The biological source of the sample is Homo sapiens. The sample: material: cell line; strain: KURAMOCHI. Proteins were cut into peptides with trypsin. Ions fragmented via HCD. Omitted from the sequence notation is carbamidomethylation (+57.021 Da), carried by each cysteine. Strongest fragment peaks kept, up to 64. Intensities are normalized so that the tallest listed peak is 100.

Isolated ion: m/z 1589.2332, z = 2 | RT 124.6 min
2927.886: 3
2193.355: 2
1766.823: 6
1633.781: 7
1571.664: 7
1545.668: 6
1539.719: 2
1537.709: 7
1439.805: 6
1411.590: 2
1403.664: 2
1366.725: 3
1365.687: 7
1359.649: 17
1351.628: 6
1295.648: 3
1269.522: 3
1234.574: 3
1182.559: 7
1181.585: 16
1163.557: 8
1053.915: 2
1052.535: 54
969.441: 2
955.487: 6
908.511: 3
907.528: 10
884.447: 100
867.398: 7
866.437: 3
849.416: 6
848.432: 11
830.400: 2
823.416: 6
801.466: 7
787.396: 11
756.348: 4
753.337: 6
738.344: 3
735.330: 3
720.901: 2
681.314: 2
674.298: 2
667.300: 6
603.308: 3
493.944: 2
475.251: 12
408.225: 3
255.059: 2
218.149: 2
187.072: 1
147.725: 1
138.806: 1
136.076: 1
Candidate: GEGESPPVNGTDEAAGATGDAIEPAPPSQGAEAK 90%
Molecular formula: C131H205N37O55; Theoretical neutral mass: 3176.4382 Da; Share of listed intensity explained: 66%; Bonds covered: 15 of 33; Measured neutral mass: 3176.452 Da
Fragment ions: {"b_2": 187.07, "y_2": 218.15, "int PPVN": 408.23, "y_5": 475.25, "y_6": 603.31, "b_8-H2O": 735.33, "b_8": 753.34, "y_8": 787.40, "y_9-H2O": 866.44, "b_9": 867.40, "y_9": 884.45, "y_10": 955.49, "y_11": 1052.54, "y_12-H2O": 1163.56, "y_12": 1181.59, "b_13": 1269.52, "y_29++": 1359.65, "y_14": 1365.69, "b_15": 1411.59, "y_19": 1766.82}